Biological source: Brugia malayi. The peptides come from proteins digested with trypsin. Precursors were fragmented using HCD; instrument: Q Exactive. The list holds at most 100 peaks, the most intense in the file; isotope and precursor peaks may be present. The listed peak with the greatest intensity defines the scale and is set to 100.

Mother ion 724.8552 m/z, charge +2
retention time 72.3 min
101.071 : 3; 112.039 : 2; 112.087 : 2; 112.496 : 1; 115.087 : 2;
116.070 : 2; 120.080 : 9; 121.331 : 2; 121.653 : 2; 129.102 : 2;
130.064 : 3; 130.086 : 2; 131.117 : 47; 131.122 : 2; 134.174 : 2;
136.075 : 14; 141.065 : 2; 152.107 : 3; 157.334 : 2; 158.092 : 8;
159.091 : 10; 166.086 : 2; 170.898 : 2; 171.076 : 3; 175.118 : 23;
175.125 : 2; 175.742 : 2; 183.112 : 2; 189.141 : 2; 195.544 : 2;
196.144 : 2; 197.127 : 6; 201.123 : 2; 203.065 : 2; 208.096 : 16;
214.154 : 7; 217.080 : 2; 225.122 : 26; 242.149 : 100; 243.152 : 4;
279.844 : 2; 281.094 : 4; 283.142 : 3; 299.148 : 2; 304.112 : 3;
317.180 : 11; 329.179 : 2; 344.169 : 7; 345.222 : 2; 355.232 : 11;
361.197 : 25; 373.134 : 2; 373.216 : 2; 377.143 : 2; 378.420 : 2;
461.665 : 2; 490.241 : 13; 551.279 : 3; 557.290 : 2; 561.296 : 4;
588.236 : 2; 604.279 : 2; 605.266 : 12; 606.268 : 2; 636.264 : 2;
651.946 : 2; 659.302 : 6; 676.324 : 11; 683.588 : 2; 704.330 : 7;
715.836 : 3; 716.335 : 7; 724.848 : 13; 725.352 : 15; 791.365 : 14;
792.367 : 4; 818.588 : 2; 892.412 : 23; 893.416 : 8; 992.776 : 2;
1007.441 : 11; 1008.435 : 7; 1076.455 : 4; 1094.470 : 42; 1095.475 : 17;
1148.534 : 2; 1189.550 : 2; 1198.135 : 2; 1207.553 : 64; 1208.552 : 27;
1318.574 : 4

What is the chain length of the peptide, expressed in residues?
It has 12 residues.

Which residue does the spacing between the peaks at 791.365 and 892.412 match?
The difference is 101.047, which corresponds to threonine (T), residue mass 101.048.

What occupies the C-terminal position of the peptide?
Arginine (R)

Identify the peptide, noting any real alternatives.
1. LQLSDTSVDEWR (0.99)

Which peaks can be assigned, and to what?
101.071 imm Q | 112.087 imm R-NH3 | 158.092 y(1)-NH3 | 159.091 imm W | 175.118 y(1) | 183.112 LS-H2O internal | 201.123 LS internal | 203.065 SD internal | 214.154 a(2) | 217.080 DT internal | 225.122 b(2)-NH3 | 242.149 b(2) | 243.152 b(2) isotope | 304.112 SDT internal | 329.179 QLS internal | 344.169 y(2)-NH3 | 355.232 b(3) | 361.197 y(2) | 490.241 y(3) | 557.290 b(5) | 588.236 y(4)-NH3 | 604.279 y(10)(2+) | 605.266 y(4) | 606.268 y(4) isotope | 659.302 y(11)-H2O(2+) | 704.330 y(5) | 716.335 precursor-NH3(2+) | 724.848 precursor(2+) | 725.352 precursor(2+) isotope | 791.365 y(6) | 792.367 y(6) isotope | 892.412 y(7) | 893.416 y(7) isotope | 1007.441 y(8) | 1008.435 y(8) isotope | 1076.455 y(9)-H2O | 1094.470 y(9) | 1095.475 y(9) isotope | 1189.550 y(10)-H2O | 1207.553 y(10) | 1208.552 y(10) isotope | 1318.574 y(11)-NH3